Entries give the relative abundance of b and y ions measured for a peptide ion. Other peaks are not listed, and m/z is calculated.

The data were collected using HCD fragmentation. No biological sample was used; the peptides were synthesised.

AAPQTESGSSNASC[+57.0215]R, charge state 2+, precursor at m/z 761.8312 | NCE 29
422.182,3 "y3"
493.219,2 "y4"
607.262,2 "y5"
642.268,2 "y12++"
690.794,100 "y13++"
694.294,4 "y6"
726.313,2 "y14++"
781.326,3 "y7"
838.347,9 "y8"
925.379,15 "y9"
1054.422,9 "y10"
1155.469,22 "y11"
1283.528,2 "y12"
1380.581,2 "y13"

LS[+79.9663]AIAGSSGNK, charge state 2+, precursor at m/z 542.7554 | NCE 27
147.113,5 "y1"
261.156,2 "y2"
281.090,11 "b2"
318.177,4 "y3"
352.127,6 "b3"
367.196,2 "y8++"
405.209,6 "y4"
465.211,3 "b4"
492.241,7 "y5"
549.263,51 "y6"
620.300,100 "y7"
733.384,24 "y8"
804.421,17 "y9"
971.419,10 "y10"

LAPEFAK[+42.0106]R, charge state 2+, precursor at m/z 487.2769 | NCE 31
175.119,4 "y1"
185.128,7 "b2"
345.224,2 "y2"
395.216,100 "y6++"
416.262,10 "y3"
430.735,3 "y7++"
563.330,58 "y4"
692.373,37 "y5"
789.425,34 "y6"
860.462,2 "y7"

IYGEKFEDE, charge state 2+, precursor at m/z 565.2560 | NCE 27
148.060,8 "y1"
263.087,8 "y2"
277.155,25 "b2"
334.176,4 "b3"
463.219,2 "b4"
491.729,2 "b8++"
508.714,5 "y8++"
539.198,3 "y4"
667.293,9 "y5"
738.382,2 "b6"
796.336,3 "y6"
853.357,100 "y7"
867.425,5 "b7"
982.452,5 "b8"
1016.421,47 "y8"

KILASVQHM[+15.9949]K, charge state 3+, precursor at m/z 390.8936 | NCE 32
147.113,18 "y1"
216.107,9 "y3++"
242.186,13 "b2"
280.136,4 "y4++"
294.148,80 "y2"
329.671,11 "y5++"
355.270,13 "b3"
373.187,42 "y6++"
408.705,49 "y7++"
426.307,24 "b4"
431.207,100 "y3"
465.247,36 "y8++"
513.340,44 "b5"
521.789,9 "y9++"
559.266,44 "y4"
612.408,11 "b6"
658.334,20 "y5"
745.366,60 "y6"
816.403,64 "y7"
929.487,11 "y8"

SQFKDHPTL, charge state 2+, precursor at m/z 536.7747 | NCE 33
132.102,3 "y1"
216.098,100 "b2"
233.150,29 "y2"
330.202,81 "y3"
355.695,2 "y6++"
363.166,11 "b3"
372.177,7 "b6++"
420.704,4 "b7++"
429.229,7 "y7++"
467.261,8 "y4"
471.227,20 "b8++"
491.261,3 "b4"
493.259,3 "y8++"
582.288,13 "y5"
606.288,18 "b5"
710.383,27 "y6"
743.347,84 "b6"
857.452,91 "y7"

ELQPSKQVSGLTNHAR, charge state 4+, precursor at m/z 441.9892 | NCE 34
175.119,48 "y1"
192.111,12 "y3++"
243.134,8 "b2"
246.156,24 "y2"
249.133,5 "y4++"
299.656,25 "y5++"
356.198,16 "y6++"
371.193,5 "b3"
383.215,39 "y3"
384.709,25 "y7++"
404.227,6 "y11+++"
406.219,6 "b7++"
428.225,48 "y8++"
433.237,10 "y12+++"
465.588,28 "y13+++"
477.759,14 "y9++"
497.258,59 "y4"
541.789,7 "y10++"
598.306,100 "y5"
605.836,15 "y11++"
649.352,15 "y12++"
711.390,18 "y6"
768.411,28 "y7"
811.431,4 "b7"
855.443,47 "y8"
954.512,13 "y9"
1082.570,9 "y10"

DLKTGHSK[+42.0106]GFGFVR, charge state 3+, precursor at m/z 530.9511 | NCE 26
175.119,4 "y1"
229.118,11 "b2"
258.145,4 "b5++"
274.187,1 "y2"
326.674,9 "b6++"
370.190,5 "b7++"
426.740,4 "y7++"
455.243,17 "b8++"
458.261,1 "b4"
470.256,10 "y8++"
478.277,12 "y4"
483.754,4 "b9++"
515.282,2 "b5"
538.785,6 "y9++"
557.288,2 "b10++"
567.296,11 "y10++"
617.820,72 "y11++"
625.346,8 "y5"
652.341,9 "b6"
659.333,4 "b12++"
681.867,100 "y12++"
682.367,68 "y6"
738.410,4 "y13++"
739.373,2 "b7"
852.473,8 "y7"
939.505,12 "y8"

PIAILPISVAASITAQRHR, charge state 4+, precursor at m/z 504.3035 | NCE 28
175.119,5 "y1"
211.144,3 "b2"
282.181,4 "b3"
312.178,2 "y2"
395.265,14 "b4"
441.257,3 "y7++"
484.773,13 "y8++"
502.955,5 "y14+++"
508.349,42 "b5"
520.291,45 "y9++"
555.810,71 "y10++"
648.860,100 "y12++"
705.402,9 "y13++"
718.486,4 "b7"
753.929,6 "y14++"
805.518,5 "b8"